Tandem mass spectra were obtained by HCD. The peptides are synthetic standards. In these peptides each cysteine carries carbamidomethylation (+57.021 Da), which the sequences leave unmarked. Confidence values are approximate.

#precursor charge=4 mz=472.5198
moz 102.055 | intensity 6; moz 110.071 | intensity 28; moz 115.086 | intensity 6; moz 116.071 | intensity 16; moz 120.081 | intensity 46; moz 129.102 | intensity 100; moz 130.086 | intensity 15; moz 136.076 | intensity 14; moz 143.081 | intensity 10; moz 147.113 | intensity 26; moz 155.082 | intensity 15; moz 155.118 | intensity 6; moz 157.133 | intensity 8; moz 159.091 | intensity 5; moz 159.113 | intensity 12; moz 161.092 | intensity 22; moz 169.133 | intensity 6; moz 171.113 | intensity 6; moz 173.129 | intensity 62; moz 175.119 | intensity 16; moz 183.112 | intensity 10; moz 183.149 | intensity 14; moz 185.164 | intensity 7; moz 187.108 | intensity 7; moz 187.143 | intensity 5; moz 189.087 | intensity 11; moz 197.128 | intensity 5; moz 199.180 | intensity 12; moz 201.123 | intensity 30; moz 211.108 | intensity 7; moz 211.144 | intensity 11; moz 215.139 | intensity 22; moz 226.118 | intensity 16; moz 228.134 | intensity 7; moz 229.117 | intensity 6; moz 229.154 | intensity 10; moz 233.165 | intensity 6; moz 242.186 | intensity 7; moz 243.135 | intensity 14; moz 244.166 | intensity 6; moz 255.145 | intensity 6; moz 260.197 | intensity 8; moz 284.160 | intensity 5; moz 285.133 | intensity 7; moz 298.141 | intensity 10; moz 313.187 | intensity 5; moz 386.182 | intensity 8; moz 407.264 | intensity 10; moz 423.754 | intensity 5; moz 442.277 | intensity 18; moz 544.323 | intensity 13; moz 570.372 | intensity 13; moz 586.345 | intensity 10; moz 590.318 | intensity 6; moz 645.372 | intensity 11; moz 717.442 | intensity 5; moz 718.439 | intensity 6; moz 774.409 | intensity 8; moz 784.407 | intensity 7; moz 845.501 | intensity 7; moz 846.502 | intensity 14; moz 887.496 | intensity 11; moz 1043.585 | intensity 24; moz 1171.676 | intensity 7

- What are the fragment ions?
  129.102 y1-H2O, 120.081 Imm-F, 110.071 Imm-H, 147.113 y1, 1043.585 y9, 161.092 a2, 130.086 y1-NH3, 544.323 y4, 645.372 y5, 887.496 y7, 189.087 b2, 586.345 y10 2+, 407.264 y3, 260.197 y2, 386.182 internal THF, 774.409 y6, 242.186 y2-H2O, 1171.676 y10, 102.055 Imm-E, 284.160 b3-H2O

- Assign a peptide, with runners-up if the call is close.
  TSIEVSVKGVLETHFLK, 99%

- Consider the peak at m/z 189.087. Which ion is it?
  m/z 189.087 is assigned as b2, that is, the first 2 residues (TS), charge 1+.